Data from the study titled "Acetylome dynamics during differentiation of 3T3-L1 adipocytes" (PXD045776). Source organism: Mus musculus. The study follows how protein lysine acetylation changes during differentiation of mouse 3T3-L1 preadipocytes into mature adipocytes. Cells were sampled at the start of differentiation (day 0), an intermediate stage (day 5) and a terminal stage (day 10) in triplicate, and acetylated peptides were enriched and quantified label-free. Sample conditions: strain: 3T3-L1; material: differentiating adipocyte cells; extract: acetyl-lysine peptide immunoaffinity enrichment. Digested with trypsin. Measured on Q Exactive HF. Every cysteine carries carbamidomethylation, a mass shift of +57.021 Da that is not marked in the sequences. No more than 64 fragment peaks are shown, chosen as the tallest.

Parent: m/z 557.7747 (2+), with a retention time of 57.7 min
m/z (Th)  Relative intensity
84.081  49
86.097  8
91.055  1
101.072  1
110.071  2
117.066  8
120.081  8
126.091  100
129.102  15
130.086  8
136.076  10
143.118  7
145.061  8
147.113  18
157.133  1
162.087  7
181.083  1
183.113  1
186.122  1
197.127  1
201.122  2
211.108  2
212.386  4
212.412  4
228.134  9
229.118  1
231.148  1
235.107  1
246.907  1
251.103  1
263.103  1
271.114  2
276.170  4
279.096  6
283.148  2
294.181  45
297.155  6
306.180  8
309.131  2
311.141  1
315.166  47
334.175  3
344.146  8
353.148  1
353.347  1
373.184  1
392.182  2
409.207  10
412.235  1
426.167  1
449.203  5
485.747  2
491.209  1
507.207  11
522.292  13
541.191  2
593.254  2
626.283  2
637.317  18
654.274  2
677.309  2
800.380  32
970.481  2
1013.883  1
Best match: SGK(ac)YDLDFK, probability 99%
Formula: C51H75N11O17; Matched intensity: 90%; Cleavages seen: 7 of 8; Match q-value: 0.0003; From protein: Alpha-enolase (Eno1, P17182); Residues the ladder does not order: S1-G2
Explained peaks: 84.081 is K-NH3 immonium, 86.097 is L/I immonium, 117.066 is a2, 120.081 is F immonium, 126.091 is K(ac)-NH3 immonium, 129.102 is y1-H2O, 130.086 is y1-NH3, 136.076 is Y immonium, 143.118 is K(ac) immonium, 145.061 is b2, 147.113 is y1, 201.122 is int DL-CO, 228.134 is int GK(ac), 229.118 is int DL, 235.107 is int DF-CO, 251.103 is int YD-CO, 263.103 is int DF, 276.170 is y2-H2O, 279.096 is int YD, 294.181 is y2, 297.155 is b3-H2O, 306.180 is int K(ac)Y-CO, 315.166 is b3, 334.175 is int K(ac)Y, 344.146 is int DLD, 392.182 is y3-NH3, 409.207 is y3, 449.203 is int K(ac)YD, 485.747 is y7^2, 491.209 is int DLDF, 507.207 is int YDLD, 522.292 is y4, 593.254 is b5, 637.317 is y5, 800.380 is y6, 970.481 is y7